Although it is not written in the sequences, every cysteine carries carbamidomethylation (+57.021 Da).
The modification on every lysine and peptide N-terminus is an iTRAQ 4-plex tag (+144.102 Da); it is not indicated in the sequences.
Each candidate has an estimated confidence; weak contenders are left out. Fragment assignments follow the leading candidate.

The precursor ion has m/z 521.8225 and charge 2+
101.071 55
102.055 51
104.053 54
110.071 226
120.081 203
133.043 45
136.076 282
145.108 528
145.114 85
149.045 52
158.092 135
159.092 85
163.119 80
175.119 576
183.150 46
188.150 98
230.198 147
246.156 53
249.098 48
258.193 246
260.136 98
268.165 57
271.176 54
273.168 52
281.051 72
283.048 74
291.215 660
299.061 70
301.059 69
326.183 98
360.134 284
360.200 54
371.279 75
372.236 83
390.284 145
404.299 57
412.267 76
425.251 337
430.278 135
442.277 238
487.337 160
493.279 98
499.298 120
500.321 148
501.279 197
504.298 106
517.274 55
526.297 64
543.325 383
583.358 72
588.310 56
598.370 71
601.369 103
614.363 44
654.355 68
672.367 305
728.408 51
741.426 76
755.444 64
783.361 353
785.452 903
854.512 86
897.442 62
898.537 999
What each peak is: y(7) = 785.452 | y(1) = 175.119 | tag ion = 145.108 | y(5) = 543.325 | y(4)-NH3 = 425.251 | y(6) = 672.367 | b(1) = 258.193 | y(4) = 442.277 | b(3) = 500.321 | a(1) = 230.198 | y(1)-NH3 = 158.092 | b(4) = 601.369 | b(2) = 371.279 | b(4)-H2O = 583.358 | y(6)-H2O = 654.355 | b(6) = 755.444 | y(5)-NH3 = 526.297 | PGI internal = 268.165 | y(2)-NH3 = 271.176 | immonium E = 102.055
Proposed sequence: IIETPGIR
Assignment confidence: secure, 99%
Modified residues: only the fixed ones
Calculated mass: 1041.6304 Da
Error: +0.0 ppm
Intensity explained: 43%
Bonds covered: 6 of 7
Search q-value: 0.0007
Protein match: Leucine-rich PPR motif-containing protein, mitochondrial (Lrpprc, Q6PB66)
Protein's organism: Mus musculus

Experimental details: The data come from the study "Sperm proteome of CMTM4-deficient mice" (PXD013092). The specimen is from Mus musculus. Sample conditions: material: sperm; itraq mix: Cmtm4 knockout and wild type. The digest was prepared with trypsin. Acquisition was done on Q Exactive.